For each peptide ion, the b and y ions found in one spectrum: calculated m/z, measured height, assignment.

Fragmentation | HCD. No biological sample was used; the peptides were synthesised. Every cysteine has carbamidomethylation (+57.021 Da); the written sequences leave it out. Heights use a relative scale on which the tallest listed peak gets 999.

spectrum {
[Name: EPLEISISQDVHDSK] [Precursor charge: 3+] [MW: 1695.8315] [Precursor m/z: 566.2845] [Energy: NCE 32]
m/z,Abundance,annotation
147.113,286,y1
175.090,7,y3²⁺
227.103,69,b2
234.145,333,y2
293.153,69,y5²⁺
349.172,134,y3
458.212,609,y8²⁺
469.229,36,b4
486.231,490,y4
514.754,233,y9²⁺
558.270,557,y10²⁺
582.313,68,b5
585.299,187,y5
614.812,342,y11²⁺
669.345,35,b6
679.333,149,y12²⁺
700.326,435,y6
735.875,101,y13²⁺
828.385,131,y7
869.461,50,b8
915.417,999,y8
1028.501,141,y9
1115.533,195,y10
1228.617,3,y11
}

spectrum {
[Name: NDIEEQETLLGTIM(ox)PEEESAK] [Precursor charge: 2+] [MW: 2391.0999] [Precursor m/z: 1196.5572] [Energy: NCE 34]
m/z,Abundance,annotation
147.113,142,y1
230.077,500,b2
343.161,326,b3
434.225,111,y4
472.204,122,b4
563.267,108,y5
601.246,86,b5
789.362,999,y7
936.398,202,y8
1049.482,123,y9
1150.530,126,y10
1207.551,407,y11
1320.635,309,y12
1534.767,108,y14
}

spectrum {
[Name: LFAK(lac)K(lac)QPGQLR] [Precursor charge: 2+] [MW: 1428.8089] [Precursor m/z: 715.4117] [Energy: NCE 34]
m/z,Abundance,annotation
175.119,222,y1
261.160,265,b2
288.203,74,y2
332.197,49,b3
416.262,20,y3
473.283,57,y4
532.313,64,b4
549.817,65,y8²⁺
570.336,999,y5
698.394,507,y6
732.429,38,b5
860.488,26,b6
898.510,726,y7
1098.627,298,y8
1169.664,531,y9
1316.732,26,y10
}